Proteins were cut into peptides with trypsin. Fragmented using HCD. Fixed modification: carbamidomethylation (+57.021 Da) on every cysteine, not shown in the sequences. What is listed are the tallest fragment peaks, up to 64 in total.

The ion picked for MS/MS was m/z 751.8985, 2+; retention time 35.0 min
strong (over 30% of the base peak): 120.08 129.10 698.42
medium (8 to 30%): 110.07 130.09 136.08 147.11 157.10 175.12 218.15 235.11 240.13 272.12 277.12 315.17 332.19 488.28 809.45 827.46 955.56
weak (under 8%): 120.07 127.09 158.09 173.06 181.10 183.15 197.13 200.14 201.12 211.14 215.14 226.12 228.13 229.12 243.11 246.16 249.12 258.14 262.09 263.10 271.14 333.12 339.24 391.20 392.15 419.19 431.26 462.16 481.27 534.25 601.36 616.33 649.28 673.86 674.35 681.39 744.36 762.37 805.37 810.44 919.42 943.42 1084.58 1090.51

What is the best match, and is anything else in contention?
(+43.01)-IDFEKEPLGVNAK, confident

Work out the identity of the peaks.
immonium F at 120.08, a1+ at 129.10, y1-NH3+ at 130.09, y1+ at 147.11, b1+ at 157.10, PL-CO internal at 183.15, y2-H2O+ at 200.14, y2-NH3+ at 201.12, PL internal at 211.14, y2+ at 218.15, DF-CO internal at 235.11, EK-H2O internal at 240.13, FE-CO internal at 249.12, EK internal at 258.14, DF internal at 263.10, GVN internal at 271.14, b2+ at 272.12, FE internal at 277.12, y3-NH3+ at 315.17, y3+ at 332.19, a3+ at 391.20, DFE internal at 392.15, b3+ at 419.19, y4+ at 431.26, PLGVN internal at 481.27, y5+ at 488.28, FEKE internal at 534.25, y6+ at 601.36, y11++ at 616.33, y12++ at 673.86, y7-NH3+ at 681.39, y7+ at 698.42, b6+ at 805.37, y8-H2O+ at 809.45, y8-NH3+ at 810.44, y8+ at 827.46, y9+ at 955.56

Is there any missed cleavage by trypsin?
The number of missed sites is 1: after K5.